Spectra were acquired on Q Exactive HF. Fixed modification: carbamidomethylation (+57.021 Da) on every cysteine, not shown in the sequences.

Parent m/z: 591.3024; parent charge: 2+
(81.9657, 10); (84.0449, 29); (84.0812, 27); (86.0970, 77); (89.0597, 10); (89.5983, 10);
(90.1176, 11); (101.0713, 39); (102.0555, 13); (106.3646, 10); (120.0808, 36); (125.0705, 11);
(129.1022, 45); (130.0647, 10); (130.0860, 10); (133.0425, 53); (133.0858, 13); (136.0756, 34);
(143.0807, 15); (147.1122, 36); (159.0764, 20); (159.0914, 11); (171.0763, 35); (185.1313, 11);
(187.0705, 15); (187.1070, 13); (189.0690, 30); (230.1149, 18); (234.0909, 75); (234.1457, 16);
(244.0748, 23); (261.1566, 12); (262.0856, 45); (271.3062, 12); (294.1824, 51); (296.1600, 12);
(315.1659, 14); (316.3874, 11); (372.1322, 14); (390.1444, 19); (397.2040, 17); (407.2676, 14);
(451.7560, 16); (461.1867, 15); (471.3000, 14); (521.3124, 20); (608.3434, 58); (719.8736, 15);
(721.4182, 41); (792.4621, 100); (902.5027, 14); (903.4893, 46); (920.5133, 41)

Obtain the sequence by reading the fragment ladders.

Converting the precursor at m/z 591.3024 (2+) to neutral mass gives 1180.590 Da.

The y ladder begins at 19.018 (water plus a proton) and is read from the C-terminus:
y1 147.1122: +128.0944 = K
y2 294.1824: +147.0702 = F
y3 407.2676: +113.0852 = L/I
y4 521.3124: +114.0448 = N
y5 608.3434: +87.0310 = S
y6 721.4182: +113.0748 = L/I
y7 792.4621: +71.0439 = A
y8 920.5133: +128.0512 = Q
Taking the last y ion from MH+ leaves 261.08 = possibly C(+57.02) + T, or M(+15.99) + N (order not shown)

From a start of one proton (1.007), the b ions read from the N-terminal end:
b2 262.0856: +261.0783 = possibly C(+57.02) + T, or M(+15.99) + N (order not shown)
b3 390.1444: +128.0588 = Q
b4 461.1867: +71.0423 = A

Partial sequence: [261.0783]QALSNLFK. Each L may be isoleucine.

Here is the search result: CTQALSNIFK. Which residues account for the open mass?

261.0783: C[Carbamidomethyl]T, 261.078 by calculation
Calculated mass 1180.591 Da; observed 1180.590 Da.

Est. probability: 0.99
Peak identities: 84.0449 -> imm Q-NH3; 84.0812 -> imm K-NH3; 86.0970 -> imm L/I; 101.0713 -> imm Q; 120.0808 -> imm F; 129.1022 -> y1-H2O; 130.0860 -> y1-NH3; 133.0425 -> a1; 147.1122 -> y1; 185.1313 -> internal AL; 230.1149 -> internal TQ; 234.0909 -> a2; 244.0748 -> b2-H2O; 261.1566 -> internal IF; 262.0856 -> b2; 294.1824 -> y2; 296.1600 -> y5-NH3++; 315.1659 -> internal LSN; 372.1322 -> b3-H2O; 390.1444 -> b3; 407.2676 -> y3; 451.7560 -> y8-H2O++; 461.1867 -> b4; 521.3124 -> y4; 608.3434 -> y5; 721.4182 -> y6; 792.4621 -> y7; 902.5027 -> y8-H2O; 903.4893 -> y8-NH3; 920.5133 -> y8